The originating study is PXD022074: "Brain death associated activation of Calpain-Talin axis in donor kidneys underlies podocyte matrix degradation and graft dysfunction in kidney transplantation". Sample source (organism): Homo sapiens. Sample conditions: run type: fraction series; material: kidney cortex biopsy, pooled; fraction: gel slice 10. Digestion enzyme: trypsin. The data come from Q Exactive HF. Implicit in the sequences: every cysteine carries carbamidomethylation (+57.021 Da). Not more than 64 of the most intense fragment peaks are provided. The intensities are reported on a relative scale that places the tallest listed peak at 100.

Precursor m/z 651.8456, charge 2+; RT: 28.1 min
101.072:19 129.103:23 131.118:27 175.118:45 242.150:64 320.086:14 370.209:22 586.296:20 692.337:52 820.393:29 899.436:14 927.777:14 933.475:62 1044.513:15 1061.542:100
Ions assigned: 101.072 = imm Q; 175.118 = y1; 242.150 = b2; 370.209 = b3; 586.296 = y9-H2O^2+; 692.337 = y5; 820.393 = y6; 933.475 = y7; 1044.513 = y8-NH3; 1061.542 = y8
ID: LQQLQMEKER (99%)
Mods: none
Chemical formula: C54H95N17O18S
Explained intensity: 82%
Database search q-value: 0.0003
Species: Homo sapiens
Measured neutral mass: 1301.677 Da
Residues whose order the peaks leave open: L1-Q2, M6-E9